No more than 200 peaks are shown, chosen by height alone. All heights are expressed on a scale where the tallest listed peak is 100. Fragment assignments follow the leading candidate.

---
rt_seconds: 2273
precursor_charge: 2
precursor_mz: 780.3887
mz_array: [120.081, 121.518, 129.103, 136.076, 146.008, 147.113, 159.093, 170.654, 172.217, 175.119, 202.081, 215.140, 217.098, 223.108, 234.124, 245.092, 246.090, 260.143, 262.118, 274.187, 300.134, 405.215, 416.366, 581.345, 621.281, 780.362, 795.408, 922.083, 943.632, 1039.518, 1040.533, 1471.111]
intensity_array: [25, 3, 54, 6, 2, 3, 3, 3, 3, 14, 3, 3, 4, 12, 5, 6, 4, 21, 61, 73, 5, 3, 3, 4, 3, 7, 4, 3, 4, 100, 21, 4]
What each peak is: 175.12 is y1 +R, 274.19 is y2 +V, 795.41 is y7, 1039.52 is y9 +PF, 262.12 is b2 +FN, 245.09 is b2-NH3, 234.12 is a2, 246.09 is NM internal, 260.14 is MK internal, 120.08 is imm. F, 136.08 is imm. Y
Top hit: FNMKPFSYGVDVR
Confidence: 0.90
Not ruled out: n/a
PTMs: none | Precursor error: +1.7 ppm | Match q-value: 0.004 | Taxon: Plasmodium falciparum | Measured neutral mass: 1558.763 Da | Order taken from the database: F1-N2, M3-K4, P5-F6, S7-D11

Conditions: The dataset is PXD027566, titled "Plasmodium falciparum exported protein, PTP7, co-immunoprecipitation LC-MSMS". In terms of species, the sample is from Plasmodium falciparum 3D7. Conditions of this sample: material: infected red blood cells, mid-trophozoite stage; genotype: PTP7-GFP endogenous tag; treatment: GFP-Trap pull-down of PTP7-GFP; time: mid-trophozoite stage; medium: RPMI 1640 with human serum and AlbuMAX II, human red blood cells; extract: co-immunoprecipitation eluate (GFP-Trap). Proteins were subjected to digestion with trypsin. Data acquired on Q Exactive HF.